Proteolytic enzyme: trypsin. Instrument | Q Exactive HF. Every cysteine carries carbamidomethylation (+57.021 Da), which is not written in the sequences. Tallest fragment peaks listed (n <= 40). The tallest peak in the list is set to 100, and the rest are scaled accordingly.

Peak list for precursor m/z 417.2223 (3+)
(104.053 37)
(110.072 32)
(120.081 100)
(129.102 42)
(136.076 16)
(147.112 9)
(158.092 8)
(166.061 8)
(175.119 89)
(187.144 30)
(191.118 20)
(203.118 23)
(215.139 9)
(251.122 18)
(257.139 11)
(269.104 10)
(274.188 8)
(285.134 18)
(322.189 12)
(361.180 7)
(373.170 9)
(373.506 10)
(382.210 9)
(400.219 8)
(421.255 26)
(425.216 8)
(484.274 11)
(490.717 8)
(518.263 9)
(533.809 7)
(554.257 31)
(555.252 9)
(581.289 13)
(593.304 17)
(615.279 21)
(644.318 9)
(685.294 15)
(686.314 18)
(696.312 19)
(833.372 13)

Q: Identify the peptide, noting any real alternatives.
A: TLKDAQGDVFR, probability 99%

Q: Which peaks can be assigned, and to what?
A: {"immonium F": 120.081, "y_1": 175.119, "a_2": 187.144, "y_3": 421.255, "y_5": 593.304, "y_2": 322.189, "b_2": 215.139, "y_9++": 518.263, "y_1-NH3": 158.092}

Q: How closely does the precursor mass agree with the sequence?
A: The calculated m/z is 417.2227, so the error is -0.9 ppm.